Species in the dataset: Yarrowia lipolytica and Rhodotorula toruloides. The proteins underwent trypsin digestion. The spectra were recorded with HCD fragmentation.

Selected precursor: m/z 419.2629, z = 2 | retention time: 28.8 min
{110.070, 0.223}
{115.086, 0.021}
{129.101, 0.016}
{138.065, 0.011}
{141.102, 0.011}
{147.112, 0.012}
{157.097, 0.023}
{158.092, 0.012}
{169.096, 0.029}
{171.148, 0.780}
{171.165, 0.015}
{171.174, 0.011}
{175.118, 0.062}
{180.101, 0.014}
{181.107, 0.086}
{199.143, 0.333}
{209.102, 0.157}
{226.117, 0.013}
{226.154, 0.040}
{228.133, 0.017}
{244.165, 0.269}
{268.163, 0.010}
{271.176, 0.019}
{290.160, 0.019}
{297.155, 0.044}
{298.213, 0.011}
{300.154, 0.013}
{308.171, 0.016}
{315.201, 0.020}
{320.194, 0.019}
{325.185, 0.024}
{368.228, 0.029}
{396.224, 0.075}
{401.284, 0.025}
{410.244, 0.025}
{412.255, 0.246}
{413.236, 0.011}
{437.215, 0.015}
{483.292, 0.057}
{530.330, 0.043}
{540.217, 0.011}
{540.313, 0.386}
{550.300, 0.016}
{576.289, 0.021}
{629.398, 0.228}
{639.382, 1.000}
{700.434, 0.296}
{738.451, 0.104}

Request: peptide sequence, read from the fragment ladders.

A precursor at m/z 419.2629 with charge 2+ means a neutral mass of 836.511 Da.

y series read C-terminus first; origin at water plus a proton (19.018):
y1 147.112: +128.094 = K
y2 244.165: +97.053 = P
y3 315.201: +71.036 = A
y4 412.255: +97.054 = P
y5 483.292: +71.037 = A
y6 540.313: +57.021 = G
y7 639.382: +99.069 = V
y8 738.451: +99.069 = V
From: last y ion; to: whole peptide (MH+); difference: 99.07 = V

We read the b series from the N-terminus, starting from a proton (1.007):
b2 199.143: +198.136 = maybe V + V
b3 298.213: +99.070 = V

The peptide in the match is VVVGAPAPK, at 836.512 Da by calculation.

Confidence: near certain, 99%
Annotated peaks:
129.101  y1-H2O
141.102  int(AP-CO)
147.112  y1
157.097  int(VG)
169.096  int(AP)
171.148  a2
199.143  b2
226.117  int(GAP)
226.154  y2-H2O
228.133  int(VGA)
244.165  y2
297.155  int(GAPA)
298.213  b3
315.201  y3
320.194  y7^2
325.185  int(VGAP)
412.255  y4
483.292  y5
540.313  y6
639.382  y7
738.451  y8